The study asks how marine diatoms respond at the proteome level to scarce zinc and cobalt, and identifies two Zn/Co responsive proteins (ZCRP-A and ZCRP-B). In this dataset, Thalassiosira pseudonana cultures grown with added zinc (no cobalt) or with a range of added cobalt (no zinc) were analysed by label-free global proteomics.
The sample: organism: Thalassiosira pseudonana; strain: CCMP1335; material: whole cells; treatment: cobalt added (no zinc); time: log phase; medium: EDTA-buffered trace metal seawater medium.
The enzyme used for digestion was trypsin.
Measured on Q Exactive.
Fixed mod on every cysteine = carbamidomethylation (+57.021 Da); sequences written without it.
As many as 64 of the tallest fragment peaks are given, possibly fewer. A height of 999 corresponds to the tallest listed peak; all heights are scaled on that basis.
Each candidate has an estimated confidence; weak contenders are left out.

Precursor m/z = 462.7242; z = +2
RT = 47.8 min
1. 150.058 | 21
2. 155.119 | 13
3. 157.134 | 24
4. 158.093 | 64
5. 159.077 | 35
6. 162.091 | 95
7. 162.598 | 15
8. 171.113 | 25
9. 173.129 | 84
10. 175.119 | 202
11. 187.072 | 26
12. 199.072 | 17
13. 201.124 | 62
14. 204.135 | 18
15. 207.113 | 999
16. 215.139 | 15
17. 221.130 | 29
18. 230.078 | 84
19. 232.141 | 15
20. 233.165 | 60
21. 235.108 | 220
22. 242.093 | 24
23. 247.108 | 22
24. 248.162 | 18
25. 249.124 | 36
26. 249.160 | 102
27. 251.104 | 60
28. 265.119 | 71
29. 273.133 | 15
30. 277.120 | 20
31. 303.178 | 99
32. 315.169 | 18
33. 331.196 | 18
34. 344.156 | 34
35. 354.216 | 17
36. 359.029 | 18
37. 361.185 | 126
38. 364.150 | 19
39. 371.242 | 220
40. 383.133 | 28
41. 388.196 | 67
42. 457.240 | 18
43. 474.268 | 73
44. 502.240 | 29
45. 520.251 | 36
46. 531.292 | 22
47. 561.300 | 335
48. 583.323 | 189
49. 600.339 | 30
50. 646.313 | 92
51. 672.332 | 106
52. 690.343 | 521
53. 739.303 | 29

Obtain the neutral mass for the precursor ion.
923.434 Da = 2 × (m/z − 1.00728).

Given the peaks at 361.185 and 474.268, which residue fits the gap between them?
Measured gap 113.083 versus residue mass 113.084: a match to leucine or isoleucine (L/I).

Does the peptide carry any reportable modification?
No, there is none to report.

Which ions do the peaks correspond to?
175.119 -> y1+, 361.185 -> y3+, 474.268 -> y4+, 561.300 -> y5+, 690.343 -> y6+, 235.108 -> b2+, 364.150 -> b3+, 158.093 -> y1-NH3+, 344.156 -> y3-NH3+, 457.240 -> y4-NH3+, 672.332 -> y6-H2O+, 207.113 -> a2+, 159.077 -> internal GE-CO, 171.113 -> internal LG, 173.129 -> internal SL-CO, 187.072 -> internal GE, 201.124 -> internal SL, 249.124 -> internal FE-CO, 277.120 -> internal FE

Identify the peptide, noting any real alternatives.
SFESLGER (0.98)

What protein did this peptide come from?
Uncharacterized protein (THAPSDRAFT_33578, B8C184, Thalassiosira pseudonana), residues 104 to 111.

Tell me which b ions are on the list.
b2 and b3.